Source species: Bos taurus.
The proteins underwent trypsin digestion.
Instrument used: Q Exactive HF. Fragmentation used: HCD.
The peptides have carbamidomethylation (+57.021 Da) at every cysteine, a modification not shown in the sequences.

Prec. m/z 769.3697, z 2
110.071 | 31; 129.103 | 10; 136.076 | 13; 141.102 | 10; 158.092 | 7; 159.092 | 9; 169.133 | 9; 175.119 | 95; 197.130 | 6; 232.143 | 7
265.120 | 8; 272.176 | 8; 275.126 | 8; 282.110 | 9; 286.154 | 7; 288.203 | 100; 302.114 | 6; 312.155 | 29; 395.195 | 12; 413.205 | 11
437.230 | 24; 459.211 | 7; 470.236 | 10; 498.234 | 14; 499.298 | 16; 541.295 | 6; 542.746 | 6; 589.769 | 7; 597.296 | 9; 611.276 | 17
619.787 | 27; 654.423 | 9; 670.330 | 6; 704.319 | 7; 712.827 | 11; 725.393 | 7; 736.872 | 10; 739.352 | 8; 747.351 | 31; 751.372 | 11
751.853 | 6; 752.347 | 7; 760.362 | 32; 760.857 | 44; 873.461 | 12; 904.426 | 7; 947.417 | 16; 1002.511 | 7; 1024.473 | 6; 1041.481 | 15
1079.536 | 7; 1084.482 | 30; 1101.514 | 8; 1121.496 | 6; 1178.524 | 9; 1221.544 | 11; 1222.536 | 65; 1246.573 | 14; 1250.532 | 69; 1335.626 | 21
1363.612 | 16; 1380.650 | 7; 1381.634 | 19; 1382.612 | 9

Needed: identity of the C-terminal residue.
It is arginine (R).

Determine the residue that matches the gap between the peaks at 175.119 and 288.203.
The residue matching the gap of 113.084 is leucine or isoleucine (L/I), residue mass 113.084.

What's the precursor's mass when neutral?
It comes to 1536.725 Da, via (m/z − 1.00728) × 2.

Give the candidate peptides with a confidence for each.
- RENPGM(ox)FSWEIR	95%

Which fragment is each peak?
288.203 -> y2, 175.119 -> y1, 1250.532 -> b10, 1222.536 -> a10, 760.857 -> parent-NH3 2+, 760.362 -> parent-H2O 2+, 1335.626 -> a11, 1381.634 -> y11, 1363.612 -> b11, 1041.481 -> y8, 159.092 -> immonium W, 158.092 -> y1-NH3, 286.154 -> b2, 1121.496 -> b9, 1024.473 -> y8-NH3
Likely interfering peptide: YEDEECTLPVAGR [z=2] - 232.143 -> y2, 499.298 -> y5, 873.461 -> y8, 1002.511 -> y9, 1246.573 -> y11